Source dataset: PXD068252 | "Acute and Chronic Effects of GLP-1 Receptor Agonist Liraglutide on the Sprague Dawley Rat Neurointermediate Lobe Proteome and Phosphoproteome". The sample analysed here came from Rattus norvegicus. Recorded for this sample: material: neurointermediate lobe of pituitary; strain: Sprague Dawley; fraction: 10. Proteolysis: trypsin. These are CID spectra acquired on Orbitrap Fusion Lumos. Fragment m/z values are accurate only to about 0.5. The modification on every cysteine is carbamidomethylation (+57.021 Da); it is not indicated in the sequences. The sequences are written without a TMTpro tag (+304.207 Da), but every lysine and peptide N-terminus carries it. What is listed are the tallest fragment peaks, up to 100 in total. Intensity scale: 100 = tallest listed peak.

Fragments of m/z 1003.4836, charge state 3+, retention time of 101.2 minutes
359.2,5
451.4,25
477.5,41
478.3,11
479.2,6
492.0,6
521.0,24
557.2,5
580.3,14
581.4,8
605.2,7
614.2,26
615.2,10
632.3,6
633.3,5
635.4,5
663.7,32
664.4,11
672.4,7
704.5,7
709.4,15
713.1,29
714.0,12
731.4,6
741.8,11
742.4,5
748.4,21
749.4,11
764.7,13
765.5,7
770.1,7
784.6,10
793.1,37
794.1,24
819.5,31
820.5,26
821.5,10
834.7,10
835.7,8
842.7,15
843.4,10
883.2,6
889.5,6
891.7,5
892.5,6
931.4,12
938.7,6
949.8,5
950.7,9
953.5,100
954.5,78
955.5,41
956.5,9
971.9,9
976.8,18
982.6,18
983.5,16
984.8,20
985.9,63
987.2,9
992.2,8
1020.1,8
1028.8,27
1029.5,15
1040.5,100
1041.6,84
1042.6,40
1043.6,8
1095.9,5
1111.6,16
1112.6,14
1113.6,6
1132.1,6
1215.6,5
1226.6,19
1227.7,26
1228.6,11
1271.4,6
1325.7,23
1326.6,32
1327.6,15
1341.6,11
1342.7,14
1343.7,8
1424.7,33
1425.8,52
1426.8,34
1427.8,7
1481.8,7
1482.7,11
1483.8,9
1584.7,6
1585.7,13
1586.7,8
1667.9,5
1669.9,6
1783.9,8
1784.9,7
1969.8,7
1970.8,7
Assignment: TN(+0.98)NIAYEDVVGGEDWSPM(+15.99)EEK (confidence 45%); TNN(+0.98)IAYEDVVGGEDWSPM(+15.99)EEK (confidence 45%)
Localization is not certain.
Peak identities, assuming the first: 451.4 (y1+), 580.3 (y2+), 709.4 (y3+), 953.5 (y5+), 477.5 (y5++), 1040.5 (y6+), 521.0 (y6++), 1341.6 (y8+), 764.7 (y10++), 1584.7 (y11+), 793.1 (y11++), 842.7 (y12++), 949.8 (y14++), 635.4 (b3+), 748.4 (b4+), 819.5 (b5+), 982.6 (b6+), 1111.6 (b7+), 1325.7 (b9+), 1424.7 (b10+), 713.1 (b10++), 1481.8 (b11+), 741.8 (b11++), 770.1 (b12++), 1667.9 (b13+), 834.7 (b13++), 984.8 (b15++), 1028.8 (b16++), 731.4 (b4-NH3+), 1226.6 (y7+ or b8+), 749.4 (b4+ 13C), 1041.6 (y6+ 13C), 1112.6 (b7+ 13C)